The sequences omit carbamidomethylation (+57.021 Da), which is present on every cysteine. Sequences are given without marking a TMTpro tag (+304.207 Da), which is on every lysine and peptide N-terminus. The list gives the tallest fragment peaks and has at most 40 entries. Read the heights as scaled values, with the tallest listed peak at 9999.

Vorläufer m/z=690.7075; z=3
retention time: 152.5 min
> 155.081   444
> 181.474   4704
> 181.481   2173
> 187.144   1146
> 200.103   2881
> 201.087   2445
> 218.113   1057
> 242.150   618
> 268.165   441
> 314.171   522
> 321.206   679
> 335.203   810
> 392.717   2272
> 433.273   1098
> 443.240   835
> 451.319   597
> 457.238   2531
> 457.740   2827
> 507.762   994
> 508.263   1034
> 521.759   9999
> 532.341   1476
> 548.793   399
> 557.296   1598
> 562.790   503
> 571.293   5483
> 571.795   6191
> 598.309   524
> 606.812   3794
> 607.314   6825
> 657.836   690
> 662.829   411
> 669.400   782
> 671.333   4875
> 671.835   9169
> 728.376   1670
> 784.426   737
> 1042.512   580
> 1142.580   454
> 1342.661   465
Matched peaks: 218.113 = y2 +QA, 433.273 = b1 +Q, 532.341 = b2 +V, 669.400 = b3 +H, 335.203 = b3²⁺, 784.426 = b4 +D, 392.717 = b4²⁺, 457.238 = b5²⁺ +E, 1042.512 = b6 +E, 521.759 = b6²⁺, 571.293 = b7²⁺ +V, 606.812 = b8²⁺ +A, 671.333 = b9²⁺ +E, 200.103 = y2-H2O, 201.087 = y2-NH3, 314.171 = y3-NH3, 242.150 = internal-LQ, 457.740 = b5²⁺ M+1, 571.795 = b7²⁺ M+1
Interpretation: QVHDEEVAELLATLQA
Estimated confidence: high
PTMs: only the fixed ones; Formula: C84[13C]7H149N21[15N]2O31; Error: +2.0 ppm; Bond coverage: 10 of 15; Order taken from the database: L10-L14, Q15-A16

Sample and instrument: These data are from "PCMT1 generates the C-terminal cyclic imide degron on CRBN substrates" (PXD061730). Organisms in this study: Homo sapiens and Mus musculus. Sample conditions: run type: fraction series; material: hippocampus; tmt channels: wild type and Crbn knockout mice (4 each); fraction: 4. Protease used: trypsin. Instrument: Orbitrap Eclipse; fragmentation: HCD.